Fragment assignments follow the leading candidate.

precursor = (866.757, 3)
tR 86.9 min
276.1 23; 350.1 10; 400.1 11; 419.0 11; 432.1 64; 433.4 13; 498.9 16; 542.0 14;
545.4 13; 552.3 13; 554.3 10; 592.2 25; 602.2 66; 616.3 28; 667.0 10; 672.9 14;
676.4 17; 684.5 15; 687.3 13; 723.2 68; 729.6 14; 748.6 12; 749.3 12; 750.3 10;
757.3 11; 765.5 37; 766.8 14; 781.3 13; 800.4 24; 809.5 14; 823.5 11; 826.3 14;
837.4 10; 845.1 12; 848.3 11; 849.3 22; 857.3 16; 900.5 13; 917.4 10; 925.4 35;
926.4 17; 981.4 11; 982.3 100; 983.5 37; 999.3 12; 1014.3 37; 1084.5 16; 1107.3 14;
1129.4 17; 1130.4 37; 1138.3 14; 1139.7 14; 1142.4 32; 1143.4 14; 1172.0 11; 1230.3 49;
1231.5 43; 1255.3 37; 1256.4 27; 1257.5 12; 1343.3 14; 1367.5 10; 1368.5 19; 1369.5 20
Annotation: y2 = 276.1, y4 = 432.1, y6 = 602.2, b7 = 687.3, y7 = 765.5, b16^2 = 837.4, b17^2 = 917.4, y8 = 925.4, y8 iso1 = 926.4, y9 = 982.3, y9 iso1 = 983.5, b18^2 = 999.3, b10 or y18^2 = 1014.3, y10 = 1129.4, b11 = 1142.4, b11 iso1 = 1143.4, y11 = 1230.3, y11 iso1 = 1231.5, b13 = 1368.5
Call: ASVQGEDGRNQILTM[+15.9949]GC[+57.0215]YGIGVTR
Confidence in the match: 0.99
Close rivals: none
Backbone bonds with an ion: 10 of 23; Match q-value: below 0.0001; Taxon: Escherichia coli; Measured neutral mass: 2597.249 Da

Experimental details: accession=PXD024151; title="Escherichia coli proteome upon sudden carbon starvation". The specimen is from Escherichia coli. Proteins were cut into peptides with trypsin. Note that the data were acquired on LTQ Orbitrap Elite with CID fragmentation. The fragment scans are low resolution (about ±0.5 m/z).